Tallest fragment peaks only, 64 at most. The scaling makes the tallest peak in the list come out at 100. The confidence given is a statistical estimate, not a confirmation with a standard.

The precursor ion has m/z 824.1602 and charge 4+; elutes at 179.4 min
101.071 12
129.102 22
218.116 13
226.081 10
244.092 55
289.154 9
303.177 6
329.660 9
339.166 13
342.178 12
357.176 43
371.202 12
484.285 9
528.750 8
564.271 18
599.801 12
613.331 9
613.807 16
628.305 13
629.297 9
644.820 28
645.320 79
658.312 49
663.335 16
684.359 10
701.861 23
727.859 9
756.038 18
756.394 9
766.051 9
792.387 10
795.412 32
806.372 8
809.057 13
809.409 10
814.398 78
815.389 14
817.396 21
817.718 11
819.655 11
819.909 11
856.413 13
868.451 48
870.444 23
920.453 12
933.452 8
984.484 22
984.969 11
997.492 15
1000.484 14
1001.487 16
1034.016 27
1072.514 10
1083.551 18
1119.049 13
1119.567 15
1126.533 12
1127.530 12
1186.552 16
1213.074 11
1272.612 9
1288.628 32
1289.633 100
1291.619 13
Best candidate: DGGDKKEPTQAVVEEQVLDKEEPLPEEQR as its M+1 isotope
P(correct): 90%
Bond coverage: 12 of 28
Protein match: Band 4.1-like protein 2 (EPB41L2, O43491)
Position in protein: 95-123
Taxon: Homo sapiens
Stretches of unproven order: D1-Q10, V17-K20, P23-L24, P25-E27, Q28-R29
Peak labels:
101.071 12 imm(Q)
129.102 22 ?
218.116 13 ?
226.081 10 ?
244.092 55 ?
289.154 9 ?
303.177 6 y2
329.660 9 y5++
339.166 13 EQV-H2O internal
342.178 12 ?
357.176 43 EQV internal
371.202 12 ?
484.285 9 ?
528.750 8 b10++
564.271 18 b11++
599.801 12 ?
613.331 9 ?
613.807 16 b12++
628.305 13 ?
629.297 9 ?
644.820 28 ?
645.320 79 ?
658.312 49 y5
663.335 16 b13++
684.359 10 ?
701.861 23 ?
727.859 9 b14++
756.038 18 ?
756.394 9 ?
766.051 9 b21+++
792.387 10 b15++
795.412 32 ?
806.372 8 ?
809.057 13 b22+++
809.409 10 ?
814.398 78 ?
815.389 14 ?
817.396 21 ?
817.718 11 ?
819.655 11 p-NH3++++
819.909 11 p-NH3++++ 13C
856.413 13 b16++
868.451 48 y7
870.444 23 ?
920.453 12 ?
933.452 8 ?
984.484 22 y16++
984.969 11 ?
997.492 15 y8
1000.484 14 ?
1001.487 16 ?
1034.016 27 y17++
1072.514 10 ?
1083.551 18 y18++
1119.049 13 y19++
1119.567 15 ?
1126.533 12 y9
1127.530 12 b11
1186.552 16 ?
1213.074 11 b22++
1272.612 9 ?
1288.628 32 ?
1289.633 100 ?
1291.619 13 ?

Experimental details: The analysed material came from Homo sapiens. Experimental condition: strain: HCT116; material: cells; medium: SILAC RPMI 1640 with dialysed fetal bovine serum; method: triple SILAC, Q Exactive DDA Top12 proteome. Enzymatic digestion was performed using trypsin. For these spectra the fragmentation method was HCD.